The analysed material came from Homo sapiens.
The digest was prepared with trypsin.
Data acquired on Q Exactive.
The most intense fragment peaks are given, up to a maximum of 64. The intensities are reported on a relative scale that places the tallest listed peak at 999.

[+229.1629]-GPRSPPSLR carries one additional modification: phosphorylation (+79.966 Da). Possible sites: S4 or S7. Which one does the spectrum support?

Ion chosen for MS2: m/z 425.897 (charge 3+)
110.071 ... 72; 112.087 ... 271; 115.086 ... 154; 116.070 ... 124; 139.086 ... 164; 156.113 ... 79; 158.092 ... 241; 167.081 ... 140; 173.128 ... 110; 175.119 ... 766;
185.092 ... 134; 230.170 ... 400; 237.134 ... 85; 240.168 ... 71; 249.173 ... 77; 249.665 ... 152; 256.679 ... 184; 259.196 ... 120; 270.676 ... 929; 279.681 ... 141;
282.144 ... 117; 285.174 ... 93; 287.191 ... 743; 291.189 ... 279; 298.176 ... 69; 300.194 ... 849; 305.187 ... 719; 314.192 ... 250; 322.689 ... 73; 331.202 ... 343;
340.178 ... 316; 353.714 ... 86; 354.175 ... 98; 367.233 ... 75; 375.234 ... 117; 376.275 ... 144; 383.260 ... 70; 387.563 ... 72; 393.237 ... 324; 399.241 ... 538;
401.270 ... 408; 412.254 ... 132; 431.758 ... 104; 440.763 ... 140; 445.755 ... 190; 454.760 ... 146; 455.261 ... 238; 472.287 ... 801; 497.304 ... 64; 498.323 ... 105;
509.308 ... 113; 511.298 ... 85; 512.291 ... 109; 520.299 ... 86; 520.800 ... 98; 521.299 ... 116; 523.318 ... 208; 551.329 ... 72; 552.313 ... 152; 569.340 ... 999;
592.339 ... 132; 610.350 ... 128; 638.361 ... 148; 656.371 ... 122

The site that agrees with y3 at 375.234, y4 at 472.287 and y5 at 569.340 is S4 and not S7. S4 bears the modification, and the peptide is [+229.1629]-GPRS[+79.9663]PPSLR.

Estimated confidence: firm, 99%
Interpreted peaks:
mz,ion
112.09,imm. R-17
158.09,y1-17
167.08,internal-PS-18
175.12,y1
185.09,internal-PS
230.17,tag ion
259.20,a1
270.68,b3^2
282.14,internal-PPS
285.17,y5^2
287.19,b1
298.18,internal-PSL
305.19,b4-98^2
353.71,b5-98^2
354.18,b4^2
375.23,y3
393.24,precursor-98^3
445.76,b7-98^2
455.26,y4-17
472.29,y4
523.32,b3-17
551.33,y5-18
552.31,y5-17
569.34,y5
638.36,y6-98